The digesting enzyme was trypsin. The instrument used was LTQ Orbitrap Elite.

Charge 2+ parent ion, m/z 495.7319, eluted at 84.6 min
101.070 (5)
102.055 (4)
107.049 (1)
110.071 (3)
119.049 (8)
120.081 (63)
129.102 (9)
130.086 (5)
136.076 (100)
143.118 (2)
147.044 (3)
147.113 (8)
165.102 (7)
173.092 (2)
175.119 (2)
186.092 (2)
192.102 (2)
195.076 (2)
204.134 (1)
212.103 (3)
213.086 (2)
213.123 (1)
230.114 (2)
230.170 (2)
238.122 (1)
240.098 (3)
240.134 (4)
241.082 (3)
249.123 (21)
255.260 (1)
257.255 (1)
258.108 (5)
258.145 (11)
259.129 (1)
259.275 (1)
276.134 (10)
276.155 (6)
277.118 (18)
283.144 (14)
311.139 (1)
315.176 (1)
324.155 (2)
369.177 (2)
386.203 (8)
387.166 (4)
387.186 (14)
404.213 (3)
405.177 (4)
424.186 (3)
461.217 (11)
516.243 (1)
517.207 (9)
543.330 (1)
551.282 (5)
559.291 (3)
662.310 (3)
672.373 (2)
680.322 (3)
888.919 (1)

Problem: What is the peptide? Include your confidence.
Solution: YFEFQEK, probability 0.98

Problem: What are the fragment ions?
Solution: 101.07 imm Q, 102.06 imm E, 120.08 imm F, 129.10 y1-H2O, 130.09 y1-NH3, 136.08 imm Y, 147.11 y1, 230.11 int. QE-CO, 240.10 int. QE-H2O, 249.12 int. FE-CO, 258.11 int. QE, 258.15 y2-H2O, 259.13 y2-NH3, 276.13 int. FQ, 276.16 y2, 277.12 int. FE, 283.14 a2, 311.14 b2, 386.20 y3-H2O, 387.17 int. EFQ-H2O, 387.19 y3-NH3, 404.21 y3, 405.18 int. EFQ, 424.19 int. FEF, 551.28 y4, 662.31 y5-H2O, 680.32 y5

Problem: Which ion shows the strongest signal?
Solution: Peak at m/z 136.076, assigned imm Y: the immonium ion of tyrosine.